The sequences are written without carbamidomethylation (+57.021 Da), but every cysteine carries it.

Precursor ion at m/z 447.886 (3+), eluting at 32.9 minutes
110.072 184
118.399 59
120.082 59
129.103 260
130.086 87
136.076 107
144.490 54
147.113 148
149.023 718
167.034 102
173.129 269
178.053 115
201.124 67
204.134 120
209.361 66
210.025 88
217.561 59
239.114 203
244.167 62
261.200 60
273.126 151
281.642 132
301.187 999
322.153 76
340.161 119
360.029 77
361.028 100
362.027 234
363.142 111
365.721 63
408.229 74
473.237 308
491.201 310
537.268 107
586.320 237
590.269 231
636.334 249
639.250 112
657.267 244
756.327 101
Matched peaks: 147.113 is y1 +K, 204.134 is y2 +G, 301.187 is y3 +P, 473.237 is y5 +GD, 586.320 is y6 +I, 239.114 is b2 +TH, 340.161 is b3 +T, 657.267 is b6 +MEG, 756.327 is b7 +V, 129.103 is y1-H2O, 130.086 is y1-NH3, 322.153 is b3-H2O, 639.250 is b6-H2O, 110.072 is immonium H
Matches: {"THTMEGVIGDPGK": "high, 99%"}
Modifications: none; Elemental formula: C56H92N16O20S; Calculated mass: 1340.6395 Da; Cleavages seen: 8 of 12; Observed mass: 1340.636 Da; Residues whose order the peaks leave open: T1-H2, M4-G6, G9-D10

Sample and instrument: Digestion of the proteins employed trypsin. Measured on Q Exactive (HCD).